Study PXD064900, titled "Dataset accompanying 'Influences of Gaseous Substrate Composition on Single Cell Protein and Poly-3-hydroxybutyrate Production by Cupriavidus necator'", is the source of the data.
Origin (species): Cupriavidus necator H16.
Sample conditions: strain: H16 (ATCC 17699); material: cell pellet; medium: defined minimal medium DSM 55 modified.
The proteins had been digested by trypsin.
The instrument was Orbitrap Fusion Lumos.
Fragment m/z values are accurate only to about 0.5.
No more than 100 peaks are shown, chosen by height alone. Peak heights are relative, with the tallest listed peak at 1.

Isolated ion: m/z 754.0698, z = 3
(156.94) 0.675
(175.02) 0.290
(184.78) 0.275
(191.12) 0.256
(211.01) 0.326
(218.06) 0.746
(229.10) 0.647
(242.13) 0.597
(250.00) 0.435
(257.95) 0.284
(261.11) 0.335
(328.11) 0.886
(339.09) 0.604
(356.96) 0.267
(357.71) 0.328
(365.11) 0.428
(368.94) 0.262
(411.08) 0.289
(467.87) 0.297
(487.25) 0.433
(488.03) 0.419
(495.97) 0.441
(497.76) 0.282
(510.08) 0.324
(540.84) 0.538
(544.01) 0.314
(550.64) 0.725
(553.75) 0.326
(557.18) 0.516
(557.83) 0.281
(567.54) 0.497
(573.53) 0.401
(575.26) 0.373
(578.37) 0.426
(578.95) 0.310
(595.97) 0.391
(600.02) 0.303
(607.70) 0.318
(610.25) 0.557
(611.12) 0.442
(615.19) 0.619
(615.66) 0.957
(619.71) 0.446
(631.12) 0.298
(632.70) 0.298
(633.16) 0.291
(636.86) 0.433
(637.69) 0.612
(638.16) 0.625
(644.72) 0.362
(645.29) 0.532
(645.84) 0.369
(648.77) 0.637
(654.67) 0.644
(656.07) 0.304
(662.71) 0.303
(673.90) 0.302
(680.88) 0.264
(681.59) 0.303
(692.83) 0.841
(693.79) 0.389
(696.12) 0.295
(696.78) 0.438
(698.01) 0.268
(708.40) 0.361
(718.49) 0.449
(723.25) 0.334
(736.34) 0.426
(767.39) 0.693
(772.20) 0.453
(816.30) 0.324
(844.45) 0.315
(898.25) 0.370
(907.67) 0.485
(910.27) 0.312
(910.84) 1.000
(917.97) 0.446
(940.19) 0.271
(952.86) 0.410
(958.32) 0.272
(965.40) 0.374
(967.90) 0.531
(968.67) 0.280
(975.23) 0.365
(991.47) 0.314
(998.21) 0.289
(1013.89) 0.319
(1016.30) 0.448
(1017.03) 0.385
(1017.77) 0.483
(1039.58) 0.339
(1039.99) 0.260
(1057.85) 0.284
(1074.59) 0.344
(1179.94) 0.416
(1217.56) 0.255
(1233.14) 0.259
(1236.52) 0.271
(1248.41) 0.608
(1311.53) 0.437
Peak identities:
y2	218.06
y6	575.26
y8	816.30
y11^2	557.83
y12^2	615.66
y17^2	910.84
b2	229.10
b3	328.11
b11	1217.56
b20^2 or y20-NH3^2	1057.85
Best match: EVVLAEAYRDAQVIKGQGDAK (prob. 99%)
Bond coverage: 9 of 20 | Protein match: Protein HflC (hflC1, Q0K970) | Residues: 216-236 | Protein's organism: Cupriavidus necator | Observed mass: 2259.188 Da | Residues whose order the peaks leave open: E1-V2, A5-R9, Q12-V13, I14-K15, G16-D19, A20-K21